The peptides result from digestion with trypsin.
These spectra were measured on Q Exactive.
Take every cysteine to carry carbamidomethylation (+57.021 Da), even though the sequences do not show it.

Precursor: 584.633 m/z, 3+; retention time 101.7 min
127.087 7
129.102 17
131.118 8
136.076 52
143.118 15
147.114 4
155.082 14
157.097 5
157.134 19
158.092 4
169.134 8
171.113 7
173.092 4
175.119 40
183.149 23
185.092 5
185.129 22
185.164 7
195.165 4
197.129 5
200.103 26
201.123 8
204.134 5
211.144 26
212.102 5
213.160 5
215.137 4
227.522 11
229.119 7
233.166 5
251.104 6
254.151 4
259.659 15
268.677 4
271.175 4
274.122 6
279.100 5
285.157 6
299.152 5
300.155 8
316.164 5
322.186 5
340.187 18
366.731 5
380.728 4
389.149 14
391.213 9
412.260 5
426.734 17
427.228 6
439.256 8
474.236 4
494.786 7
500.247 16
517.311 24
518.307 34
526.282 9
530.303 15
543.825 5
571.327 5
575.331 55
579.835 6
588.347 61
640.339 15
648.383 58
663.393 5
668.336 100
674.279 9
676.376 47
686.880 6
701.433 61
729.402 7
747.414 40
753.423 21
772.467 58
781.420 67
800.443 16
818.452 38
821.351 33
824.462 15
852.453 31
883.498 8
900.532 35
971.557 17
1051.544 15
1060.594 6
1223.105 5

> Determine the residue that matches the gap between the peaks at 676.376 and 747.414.
The step is 71.038; alanine (A) has residue mass 71.037 and matches it.

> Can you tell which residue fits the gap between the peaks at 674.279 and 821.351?
It works out to 147.072, which fits phenylalanine (F) (residue mass 147.068).

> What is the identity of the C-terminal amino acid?
Arginine, symbol R.

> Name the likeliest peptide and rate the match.
* LCDLGDFLAATGPVFR (confident)

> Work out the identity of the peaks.
575.331 = y5; 676.376 = y6; 175.119 = y1; 747.414 = y7; 818.452 = y8; 518.307 = y4; 821.351 = b7; 800.443 = y8-H2O; 259.659 = y4++; 389.149 = b3; 674.279 = b6; 729.402 = y7-H2O; 1060.594 = y10-H2O; 274.122 = b2; 322.186 = y2; 254.151 = internal-GPV; 158.092 = y1-NH3
Likely also present: RDDLPALAQALAQTLR/3 at m/z 584.66, with 500.247 = b4; 517.311 = y4; 588.347 = y5; 668.336 = b6; 701.433 = y6; 772.467 = y7; 781.420 = b7; 852.453 = b8; 900.532 = y8; 971.557 = y9